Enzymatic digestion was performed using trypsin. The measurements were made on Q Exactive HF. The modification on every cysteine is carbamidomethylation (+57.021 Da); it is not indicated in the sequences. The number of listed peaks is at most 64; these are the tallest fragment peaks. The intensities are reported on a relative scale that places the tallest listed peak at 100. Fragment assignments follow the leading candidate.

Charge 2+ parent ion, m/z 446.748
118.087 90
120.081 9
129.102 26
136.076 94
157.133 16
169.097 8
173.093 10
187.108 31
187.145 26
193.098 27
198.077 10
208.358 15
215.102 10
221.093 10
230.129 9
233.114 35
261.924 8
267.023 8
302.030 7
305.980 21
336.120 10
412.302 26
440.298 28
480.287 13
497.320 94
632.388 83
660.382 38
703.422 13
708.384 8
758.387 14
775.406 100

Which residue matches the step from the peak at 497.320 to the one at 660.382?
It works out to 163.062, which fits tyrosine (Y) (residue mass 163.063).

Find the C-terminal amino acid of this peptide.
Residue: valine (V).

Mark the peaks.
{"y1 +V": 118.087, "y2 +D": 233.114, "b4": 440.298, "b5 +G": 497.320, "b6 +Y": 660.382, "b7 +D": 775.406, "y2-H2O": 215.102, "b5-NH3": 480.287, "b7-NH3": 758.387, "a4": 412.302, "a6": 632.388, "int. GY-CO": 193.098, "int. GY": 221.093, "int. GYD": 336.120, "imm Y": 136.076}

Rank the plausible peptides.
* RGIIGYDV (99%)

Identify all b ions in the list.
b4, b5, b6 and b7.

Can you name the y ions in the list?
y1 and y2.